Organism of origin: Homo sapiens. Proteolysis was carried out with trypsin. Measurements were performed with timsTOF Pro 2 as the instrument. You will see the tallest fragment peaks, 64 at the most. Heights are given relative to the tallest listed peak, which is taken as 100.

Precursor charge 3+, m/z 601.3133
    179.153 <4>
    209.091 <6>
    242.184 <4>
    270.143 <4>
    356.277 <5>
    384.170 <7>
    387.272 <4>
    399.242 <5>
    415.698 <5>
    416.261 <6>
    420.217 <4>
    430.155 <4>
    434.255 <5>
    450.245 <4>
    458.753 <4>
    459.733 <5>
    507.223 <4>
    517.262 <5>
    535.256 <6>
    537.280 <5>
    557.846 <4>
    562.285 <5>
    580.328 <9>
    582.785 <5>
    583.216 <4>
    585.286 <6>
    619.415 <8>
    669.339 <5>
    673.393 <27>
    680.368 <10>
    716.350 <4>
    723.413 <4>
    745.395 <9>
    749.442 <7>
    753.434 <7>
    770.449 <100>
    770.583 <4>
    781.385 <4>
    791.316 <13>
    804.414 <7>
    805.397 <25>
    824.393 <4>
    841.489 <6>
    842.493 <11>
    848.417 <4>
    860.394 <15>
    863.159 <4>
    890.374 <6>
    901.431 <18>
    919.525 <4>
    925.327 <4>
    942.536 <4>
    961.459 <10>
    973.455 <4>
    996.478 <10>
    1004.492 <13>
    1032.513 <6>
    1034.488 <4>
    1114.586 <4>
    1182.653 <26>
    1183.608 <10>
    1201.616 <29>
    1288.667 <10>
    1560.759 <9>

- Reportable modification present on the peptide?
  No, none.

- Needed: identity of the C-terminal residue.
  The residue is arginine (R).

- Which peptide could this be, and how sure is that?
  * LKGSGASSGDTAPAADKLR	99%

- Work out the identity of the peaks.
  242.184 = b2; 270.143 = int. TAP; 673.393 = y6; 745.395 = b9; 753.434 = y7-NH3; 770.449 = y7; 805.397 = b18-H2O^2+; 841.489 = y8; 860.394 = b10; 942.536 = y9; 961.459 = b11; 1032.513 = b12; 1114.586 = y11; 1183.608 = y12-H2O; 1201.616 = y12; 1288.667 = y13; 1560.759 = y17